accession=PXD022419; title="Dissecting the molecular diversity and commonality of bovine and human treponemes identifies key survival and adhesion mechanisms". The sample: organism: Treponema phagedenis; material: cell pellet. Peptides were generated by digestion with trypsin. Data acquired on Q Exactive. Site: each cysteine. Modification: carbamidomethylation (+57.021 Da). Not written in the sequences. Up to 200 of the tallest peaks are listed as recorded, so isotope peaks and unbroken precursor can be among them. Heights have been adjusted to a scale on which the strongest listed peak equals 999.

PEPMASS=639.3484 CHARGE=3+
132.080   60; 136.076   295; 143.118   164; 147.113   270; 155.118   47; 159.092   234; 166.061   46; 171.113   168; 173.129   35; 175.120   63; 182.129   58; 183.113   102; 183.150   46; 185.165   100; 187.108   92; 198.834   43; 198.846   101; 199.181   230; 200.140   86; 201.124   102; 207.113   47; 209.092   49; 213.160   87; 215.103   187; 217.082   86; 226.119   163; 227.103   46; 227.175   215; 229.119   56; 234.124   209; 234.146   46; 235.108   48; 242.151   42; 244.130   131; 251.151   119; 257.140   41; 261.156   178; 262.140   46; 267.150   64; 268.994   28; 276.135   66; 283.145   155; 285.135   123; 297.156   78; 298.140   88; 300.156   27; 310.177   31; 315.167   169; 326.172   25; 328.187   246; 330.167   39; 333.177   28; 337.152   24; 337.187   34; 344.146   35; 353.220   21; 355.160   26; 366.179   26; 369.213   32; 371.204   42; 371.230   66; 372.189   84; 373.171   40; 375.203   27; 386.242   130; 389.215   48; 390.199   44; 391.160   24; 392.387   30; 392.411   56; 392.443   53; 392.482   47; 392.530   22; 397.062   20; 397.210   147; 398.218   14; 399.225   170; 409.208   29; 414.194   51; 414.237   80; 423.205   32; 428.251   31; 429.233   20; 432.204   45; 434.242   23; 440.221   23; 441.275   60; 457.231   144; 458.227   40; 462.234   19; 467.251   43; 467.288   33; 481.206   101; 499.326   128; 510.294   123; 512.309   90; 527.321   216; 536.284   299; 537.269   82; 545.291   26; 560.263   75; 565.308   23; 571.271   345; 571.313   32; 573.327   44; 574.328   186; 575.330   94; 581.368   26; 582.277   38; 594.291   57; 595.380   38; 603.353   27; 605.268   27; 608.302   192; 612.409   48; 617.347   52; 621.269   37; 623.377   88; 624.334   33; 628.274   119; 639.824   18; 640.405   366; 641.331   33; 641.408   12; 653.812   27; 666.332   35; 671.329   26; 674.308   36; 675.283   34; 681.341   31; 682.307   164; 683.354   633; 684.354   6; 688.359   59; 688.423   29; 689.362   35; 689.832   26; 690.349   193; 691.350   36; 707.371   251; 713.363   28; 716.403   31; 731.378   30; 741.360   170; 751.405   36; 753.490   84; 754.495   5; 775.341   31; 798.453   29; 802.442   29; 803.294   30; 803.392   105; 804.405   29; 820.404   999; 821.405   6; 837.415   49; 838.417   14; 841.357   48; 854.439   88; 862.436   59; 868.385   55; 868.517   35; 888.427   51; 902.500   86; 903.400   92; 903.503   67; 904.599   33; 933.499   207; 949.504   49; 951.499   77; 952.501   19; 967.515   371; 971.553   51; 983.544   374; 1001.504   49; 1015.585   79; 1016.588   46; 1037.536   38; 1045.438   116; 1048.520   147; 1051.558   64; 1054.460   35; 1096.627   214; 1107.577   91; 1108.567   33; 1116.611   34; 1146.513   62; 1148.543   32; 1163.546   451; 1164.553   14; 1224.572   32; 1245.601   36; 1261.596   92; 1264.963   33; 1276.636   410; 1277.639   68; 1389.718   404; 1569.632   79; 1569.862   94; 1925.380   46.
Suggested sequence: KADVLLIDDIHFFQNK [firm]
Modified residues: none
Formula: C89H138N22O25
Precursor mass error: +1.6 ppm
Bonds covered: 14 of 15
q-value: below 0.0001
Protein: Chromosomal replication initiator protein DnaA (dnaA, A0A0B7GSL8)
Observed mass: 1915.023 Da
Order not fixed by the main ion series: K1-A2
Ions assigned:
147.113 → y1
182.129 → b2-H2O
183.113 → b2-NH3
185.165 → internal VL-CO
187.108 → internal DV-CO
199.181 → internal LL-CO
200.140 → b2
201.124 → internal ID-CO
213.160 → internal VL
215.103 → internal DV
227.175 → internal LL
229.119 → internal ID
244.130 → y2-NH3
251.151 → internal IH
257.140 → internal HF-CO
261.156 → y2
276.135 → internal FQ
285.135 → internal HF
297.156 → b3-H2O
298.140 → b3-NH3
315.167 → b3
328.187 → internal DVL
344.146 → internal IDD
366.179 → internal DIH
371.204 → y3-H2O
372.189 → y3-NH3
386.242 → a4
389.215 → y3
397.210 → b4-NH3
398.218 → internal IHF
399.225 → internal ADVL
414.237 → b4
423.205 → internal FFQ
432.204 → internal HFF
441.275 → internal DVLL
457.231 → internal LIDD
467.251 → y7²⁺
481.206 → internal DDIH
499.326 → a5
510.294 → b5-NH3
527.321 → b5
536.284 → y4
545.291 → internal IHFF
560.263 → internal HFFQ
582.277 → y9²⁺
617.347 → b11²⁺
623.377 → b6-NH3
666.332 → y5-NH3
683.354 → y5
684.354 → y5 isotope
753.490 → b7
754.495 → b7 isotope
803.392 → y6-NH3
820.404 → y6
821.405 → y6 isotope
868.517 → b8
933.499 → y7
983.544 → b9
1048.520 → y8
1096.627 → b10
1146.513 → y9-NH3
1163.546 → y9
1164.553 → y9 isotope
1276.636 → y10
1277.639 → y10 isotope
1389.718 → y11